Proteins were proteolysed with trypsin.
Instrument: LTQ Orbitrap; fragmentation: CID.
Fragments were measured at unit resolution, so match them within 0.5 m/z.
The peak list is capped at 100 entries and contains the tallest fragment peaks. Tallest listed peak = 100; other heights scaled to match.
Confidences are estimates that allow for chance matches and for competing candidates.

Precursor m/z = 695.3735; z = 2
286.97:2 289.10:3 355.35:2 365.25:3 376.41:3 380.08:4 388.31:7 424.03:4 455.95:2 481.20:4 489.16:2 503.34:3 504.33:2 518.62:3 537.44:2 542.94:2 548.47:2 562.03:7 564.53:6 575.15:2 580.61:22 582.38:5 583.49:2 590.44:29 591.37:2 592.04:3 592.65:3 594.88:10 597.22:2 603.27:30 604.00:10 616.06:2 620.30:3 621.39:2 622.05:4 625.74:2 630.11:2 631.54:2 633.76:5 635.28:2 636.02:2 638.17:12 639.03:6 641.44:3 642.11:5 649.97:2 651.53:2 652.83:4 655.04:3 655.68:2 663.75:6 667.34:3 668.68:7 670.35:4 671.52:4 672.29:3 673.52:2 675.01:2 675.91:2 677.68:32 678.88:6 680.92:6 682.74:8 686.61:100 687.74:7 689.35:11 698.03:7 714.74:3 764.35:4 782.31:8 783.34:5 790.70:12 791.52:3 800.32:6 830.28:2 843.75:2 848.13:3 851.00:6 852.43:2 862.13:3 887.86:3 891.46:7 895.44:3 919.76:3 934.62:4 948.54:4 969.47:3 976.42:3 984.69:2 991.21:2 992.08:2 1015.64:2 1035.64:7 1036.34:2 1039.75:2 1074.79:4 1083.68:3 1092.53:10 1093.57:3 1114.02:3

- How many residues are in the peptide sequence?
  A total of 14 residues.

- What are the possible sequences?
  * IALGSGTTVSDVNR (near certain, 99%)

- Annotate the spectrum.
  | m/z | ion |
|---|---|
| 289.10 | y2 |
| 355.35 | b4 |
| 388.31 | y3 |
| 503.34 | y4 |
| 582.38 | b7-18 |
| 583.49 | b7-18 M+1 |
| 590.44 | y5 |
| 591.37 | y5 M+1 |
| 603.27 | y12(2+) |
| 686.61 | prec-18(2+) |
| 689.35 | y6 |
| 790.70 | y7 |
| 791.52 | y7 M+1 |
| 891.46 | y8 |
| 948.54 | y9 |
| 1035.64 | y10 |
| 1083.68 | b12-18 |
| 1092.53 | y11 |
| 1093.57 | y11 M+1 |

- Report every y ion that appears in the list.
  y2, y3, y4, y5, y6, y7, y8, y9, y10, y11 and y12.

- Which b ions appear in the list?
  b4.